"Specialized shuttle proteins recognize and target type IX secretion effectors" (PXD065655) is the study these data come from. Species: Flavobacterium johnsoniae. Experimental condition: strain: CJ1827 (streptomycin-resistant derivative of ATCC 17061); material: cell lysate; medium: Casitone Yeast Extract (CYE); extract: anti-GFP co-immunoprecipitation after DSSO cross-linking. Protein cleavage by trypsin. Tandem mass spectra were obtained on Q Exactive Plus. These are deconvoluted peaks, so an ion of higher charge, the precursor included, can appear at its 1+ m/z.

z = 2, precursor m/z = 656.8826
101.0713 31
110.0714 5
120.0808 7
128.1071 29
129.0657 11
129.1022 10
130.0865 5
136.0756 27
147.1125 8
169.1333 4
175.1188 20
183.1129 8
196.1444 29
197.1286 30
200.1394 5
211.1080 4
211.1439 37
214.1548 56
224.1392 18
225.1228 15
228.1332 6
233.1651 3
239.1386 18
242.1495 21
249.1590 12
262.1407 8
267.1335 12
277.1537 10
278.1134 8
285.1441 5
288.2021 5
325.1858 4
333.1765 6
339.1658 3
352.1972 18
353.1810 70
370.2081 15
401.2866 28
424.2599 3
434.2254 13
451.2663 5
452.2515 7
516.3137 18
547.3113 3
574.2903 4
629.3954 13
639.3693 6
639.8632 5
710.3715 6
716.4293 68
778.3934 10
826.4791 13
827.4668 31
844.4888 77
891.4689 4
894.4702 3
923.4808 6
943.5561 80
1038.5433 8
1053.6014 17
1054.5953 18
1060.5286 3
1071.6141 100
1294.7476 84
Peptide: QIQVQSIDLIR
Confidence: 99%
Other candidates: none close
PTMs: none; Elemental formula: C57H101N17O18; Calculated monoisotopic mass: 1311.7510 Da; Precursor mass error: -0.3 ppm; Bonds covered: 9 of 10; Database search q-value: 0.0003; Precursor neutral mass: 1311.751 Da
Assignments:
101.0713 31 a1
110.0714 5 ?
120.0808 7 ?
128.1071 29 ?
129.0657 11 ?
129.1022 10 ?
130.0865 5 ?
136.0756 27 ?
147.1125 8 ?
169.1333 4 ?
175.1188 20 y1
183.1129 8 ?
196.1444 29 ?
197.1286 30 ?
200.1394 5 QV-CO internal
211.1080 4 ?
211.1439 37 ?
214.1548 56 a2
224.1392 18 b2-H2O
225.1228 15 b2-NH3
228.1332 6 QV internal
233.1651 3 ?
239.1386 18 ?
242.1495 21 b2
249.1590 12 ?
262.1407 8 ?
267.1335 12 ?
277.1537 10 ?
278.1134 8 ?
285.1441 5 ?
288.2021 5 y2
325.1858 4 ?
333.1765 6 ?
339.1658 3 ?
352.1972 18 b3-H2O
353.1810 70 b3-NH3
370.2081 15 b3
401.2866 28 y3
424.2599 3 ?
434.2254 13 ?
451.2663 5 b4-H2O
452.2515 7 b4-NH3
516.3137 18 y4
547.3113 3 ?
574.2903 4 ?
629.3954 13 y5
639.3693 6 ?
639.8632 5 ?
710.3715 6 ?
716.4293 68 y6
778.3934 10 ?
826.4791 13 y7-H2O
827.4668 31 y7-NH3
844.4888 77 y7
891.4689 4 ?
894.4702 3 b8-H2O
923.4808 6 ?
943.5561 80 y8
1038.5433 8 ?
1053.6014 17 y9-H2O
1054.5953 18 y9-NH3
1060.5286 3 ?
1071.6141 100 y9
1294.7476 84 ?